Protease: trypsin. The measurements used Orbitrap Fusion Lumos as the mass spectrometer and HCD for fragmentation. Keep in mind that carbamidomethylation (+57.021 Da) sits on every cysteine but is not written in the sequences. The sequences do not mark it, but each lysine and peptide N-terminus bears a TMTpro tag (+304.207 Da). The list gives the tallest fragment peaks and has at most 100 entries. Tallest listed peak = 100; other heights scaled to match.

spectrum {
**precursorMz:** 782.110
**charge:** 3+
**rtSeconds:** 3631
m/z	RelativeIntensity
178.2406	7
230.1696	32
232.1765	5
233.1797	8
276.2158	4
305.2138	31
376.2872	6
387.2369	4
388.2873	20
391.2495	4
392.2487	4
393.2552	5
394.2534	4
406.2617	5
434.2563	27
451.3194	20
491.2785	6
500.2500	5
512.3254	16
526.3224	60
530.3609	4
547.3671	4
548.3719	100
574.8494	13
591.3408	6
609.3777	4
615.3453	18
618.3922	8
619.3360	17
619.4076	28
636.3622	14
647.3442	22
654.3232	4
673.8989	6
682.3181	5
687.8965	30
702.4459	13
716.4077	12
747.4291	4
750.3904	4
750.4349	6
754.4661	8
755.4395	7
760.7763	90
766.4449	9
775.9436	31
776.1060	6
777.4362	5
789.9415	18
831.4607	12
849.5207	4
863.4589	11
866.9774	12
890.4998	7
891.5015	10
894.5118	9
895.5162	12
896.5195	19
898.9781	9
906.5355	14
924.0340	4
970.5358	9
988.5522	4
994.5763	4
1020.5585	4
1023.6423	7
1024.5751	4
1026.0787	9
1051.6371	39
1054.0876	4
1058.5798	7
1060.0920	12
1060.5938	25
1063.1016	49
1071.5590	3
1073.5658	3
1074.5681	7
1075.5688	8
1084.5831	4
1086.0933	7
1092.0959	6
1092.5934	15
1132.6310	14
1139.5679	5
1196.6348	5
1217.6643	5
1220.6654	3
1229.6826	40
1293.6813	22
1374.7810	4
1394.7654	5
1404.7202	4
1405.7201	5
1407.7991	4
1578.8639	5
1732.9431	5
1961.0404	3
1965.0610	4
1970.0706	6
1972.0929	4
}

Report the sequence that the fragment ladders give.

Since the precursor at m/z 782.110 has charge 3+, its neutral mass is 2343.308 Da.

y series (read from the C-terminus; start 19.018, water plus a proton):
y1 451.3194: +432.3016 = K(+304.21)
y2 548.3719: +97.0525 = P
y3 619.4076: +71.0357 = A
y4 766.4449: +147.0373 = M(+15.99)
y6 970.5358: +204.0909 = tentatively F + G, order unknown
y8 1196.6348: +226.0990 = tentatively E + P, order unknown
y9 1293.6813: +97.0465 = P
MH+ minus the last y ion: 1050.63 = a stretch of undetermined residues

The b ions, taken from the N-terminus, build up from a proton (1.007):
b1 434.2563: +433.2490 = E with the terminal +304.21
b2 491.2785: +57.0222 = G
b3 619.3360: +128.0575 = Q
b4 1051.6371: +432.3011 = K(+304.21)
b? 1374.7810: +323.1439 = tentatively H + W, order unknown
b? 1578.8639: +204.0829 = tentatively F + G, order unknown

Putting the steps together: EGQKP[226.0990][204.0829]M[Oxidation]APK. This is not a full sequence.

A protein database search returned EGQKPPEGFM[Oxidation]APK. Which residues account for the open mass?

226.0990: PE, 226.095 by calculation
204.0829: GF, 204.090 by calculation
The whole peptide comes to 2343.308 Da, against 2343.308 measured.

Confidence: high
Annotation: 548.3719 [y2]; 760.7763 [precursor-CH4SO+++]; 526.3224 [b4++]; 1229.6826 [y9-CH4SO]; 1051.6371 [b4]; 305.2138 [intact tag]; 687.8965 [b7++]; 619.4076 [y3]; 434.2563 [b1]; 1293.6813 [y9]; 647.3442 [y9++]; 451.3194 [y1]; 615.3453 [y9-CH4SO++]; 789.9415 [b9++]; 619.3360 [b3]; 906.5355 [y6-CH4SO]; 1132.6310 [y8-CH4SO]; 574.8494 [b5++]; 702.4459 [y4-CH4SO]; 716.4077 [b8++]; 863.4589 [b10++]; 898.9781 [b11++]; 970.5358 [y6]; 766.4449 [y4]; 618.3922 [internal GQK]; 1023.6423 [a4]; 491.2785 [b2]; 591.3408 [a3]; 776.1060 [precursor-H2O+++]; 1578.8639 [b9]; 406.2617 [a1]; 1196.6348 [y8]; 1732.9431 [b11-CH4SO]; 530.3609 [y2-H2O]; 1374.7810 [b7]